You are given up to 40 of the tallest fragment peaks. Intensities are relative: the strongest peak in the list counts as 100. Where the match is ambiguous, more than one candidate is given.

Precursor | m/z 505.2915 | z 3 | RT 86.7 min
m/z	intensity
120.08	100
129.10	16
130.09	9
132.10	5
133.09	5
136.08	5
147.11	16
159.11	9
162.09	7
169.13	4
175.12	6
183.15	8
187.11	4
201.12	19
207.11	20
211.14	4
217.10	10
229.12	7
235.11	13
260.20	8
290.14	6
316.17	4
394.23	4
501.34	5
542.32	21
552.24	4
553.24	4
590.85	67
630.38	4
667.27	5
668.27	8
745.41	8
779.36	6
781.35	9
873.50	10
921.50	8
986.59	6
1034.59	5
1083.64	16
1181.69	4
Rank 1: FSVPPLKDELQLK
Chance of being right: 0.99
Modified residues: none
Elemental formula: C71H116N16O20
Calculated mass: 1512.8552 Da
Error: -1.7 ppm
Matched intensity: 75%
Bond coverage: 10 of 12
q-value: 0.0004
From protein: non-specific serine/threonine protein kinase (AXG93_2587s1380, A0A176WSA1)
Location: 457-469
Species: Marchantia polymorpha
Observed mass: 1512.853 Da
Order not fixed by the main ion series: F1-S2, L10-Q11
Fragment matches: y1 147.11, y2 260.20, y4 501.34, y5 630.38, y6 745.41, y7 873.50, y8 986.59, y9 1083.64, y9++ 542.32, y10++ 590.85, y10+++ 394.23, b2 235.11, y1-H2O 129.10, y1-NH3 130.09, b2-H2O 217.10, b3-H2O 316.17, a2 207.11, internal SV-CO 159.11, internal PL-CO 183.15, internal SV 187.11, internal PL 211.14, imm(F) 120.08

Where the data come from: Sampled organism(s): Marchantia polymorpha. Protein cleavage by trypsin. Spectra were acquired by HCD fragmentation; the instrument was Orbitrap Exploris 480.